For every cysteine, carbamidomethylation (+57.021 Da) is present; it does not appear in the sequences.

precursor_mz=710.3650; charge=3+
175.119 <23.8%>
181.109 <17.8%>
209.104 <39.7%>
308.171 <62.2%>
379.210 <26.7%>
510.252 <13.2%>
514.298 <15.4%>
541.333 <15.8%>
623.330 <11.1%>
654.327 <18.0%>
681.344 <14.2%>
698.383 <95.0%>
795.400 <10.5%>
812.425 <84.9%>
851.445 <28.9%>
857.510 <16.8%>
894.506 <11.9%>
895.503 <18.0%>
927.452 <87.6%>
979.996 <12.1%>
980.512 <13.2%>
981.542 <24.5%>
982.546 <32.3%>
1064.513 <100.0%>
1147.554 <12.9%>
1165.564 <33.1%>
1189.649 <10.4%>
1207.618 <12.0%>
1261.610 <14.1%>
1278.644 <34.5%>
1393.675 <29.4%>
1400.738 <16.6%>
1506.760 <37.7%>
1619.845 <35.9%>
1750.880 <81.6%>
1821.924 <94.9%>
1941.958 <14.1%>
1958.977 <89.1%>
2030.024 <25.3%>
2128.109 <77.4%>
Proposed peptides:
1. VAHAMLLDLTHDNPSPLER, confident
Calculated monoisotopic mass: 2128.0735 Da | Bond coverage: 15 of 18 | Source protein: Glycogen debranching enzyme (LOC113495376, A0A7E5VNL0) | Species: Trichoplusia ni | Order not shown by the fragments: P14-S15, P16-E18
What each peak is: 175.119 is y1 | 181.109 is internal-AH-CO | 209.104 is internal-AH | 308.171 is b3 | 379.210 is b4 | 510.252 is b5 | 514.298 is y4 | 623.330 is b6 | 698.383 is y6 | 795.400 is y7-NH3 | 812.425 is y7 | 851.445 is b8 | 927.452 is y8 | 979.996 is y17++ | 1064.513 is y9 | 1147.554 is y10-H2O | 1165.564 is y10 | 1261.610 is y11-NH3 | 1278.644 is y11 | 1393.675 is y12 | 1506.760 is y13 | 1619.845 is y14 | 1750.880 is y15 | 1821.924 is y16 | 1941.958 is y17-NH3 | 1958.977 is y17 | 2030.024 is y18

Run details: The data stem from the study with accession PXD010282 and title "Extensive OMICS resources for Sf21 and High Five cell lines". The study's record names Spodoptera frugiperda and Trichoplusia ni. Experimental condition: strain: High Five; material: cells; extract: tryptic peptides, high pH reversed-phase prefractionated; method: MaxQuant Andromeda peak list, HCD FTMS. Digestion protease: trypsin. Processing: isotope clusters collapsed and converted to charge 1; other peaks left as measured.